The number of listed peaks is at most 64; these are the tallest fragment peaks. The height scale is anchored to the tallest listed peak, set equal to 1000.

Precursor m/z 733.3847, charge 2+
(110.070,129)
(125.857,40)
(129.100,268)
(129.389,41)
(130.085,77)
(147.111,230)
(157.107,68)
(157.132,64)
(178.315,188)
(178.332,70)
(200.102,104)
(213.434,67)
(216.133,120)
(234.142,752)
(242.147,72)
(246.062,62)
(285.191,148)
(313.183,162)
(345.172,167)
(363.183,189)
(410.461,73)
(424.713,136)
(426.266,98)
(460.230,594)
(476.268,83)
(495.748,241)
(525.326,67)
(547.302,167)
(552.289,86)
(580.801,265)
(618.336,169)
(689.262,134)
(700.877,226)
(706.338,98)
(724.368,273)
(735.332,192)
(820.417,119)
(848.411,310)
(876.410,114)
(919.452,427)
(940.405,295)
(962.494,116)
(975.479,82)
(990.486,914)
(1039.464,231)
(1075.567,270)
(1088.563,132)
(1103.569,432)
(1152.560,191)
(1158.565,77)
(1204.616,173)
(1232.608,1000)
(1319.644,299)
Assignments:
ion	m/z
y1-H2O	129.100
y1-NH3	130.085
y1	147.111
y2-H2O	216.133
y2	234.142
y3-H2O	345.172
y3	363.183
b7++	424.713
b8++	460.230
y4	476.268
b9++	495.748
y5	547.302
b10++	552.289
y6	618.336
prec-H2O++	724.368
b6	735.332
a7	820.417
b7	848.411
b8	919.452
a9	962.494
b9	990.486
b10	1103.569
a11	1204.616
b11	1232.608
b12	1319.644
Peptide: RQYSEAIAALESK
Posterior probability: 0.99
Alternatives: none close
Molecular formula: C63H104N18O22
Theoretical neutral mass: 1464.7573 Da
Precursor mass error: -1.6 ppm
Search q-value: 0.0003
Organism: Rhodotorula toruloides
Observed mass: 1464.755 Da
Residues whose order the peaks leave open: R1-A6

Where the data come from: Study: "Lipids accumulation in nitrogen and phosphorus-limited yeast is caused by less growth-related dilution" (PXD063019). Species in the dataset: Yarrowia lipolytica and Rhodotorula toruloides. The study tests whether lipid accumulation in nitrogen- or phosphorus-limited oleaginous yeasts comes from higher lipid biosynthetic flux or from less dilution by growth, using 13C-glucose tracing and quantitative proteomics in Rhodotorula toruloides and Yarrowia lipolytica. These runs are label-free, absolute-quantification proteomics of R. toruloides lysate spiked with the UPS2 standard and fractionated by reverse-phase HPLC. Proteins were subjected to digestion with trypsin. Ions fragmented via HCD.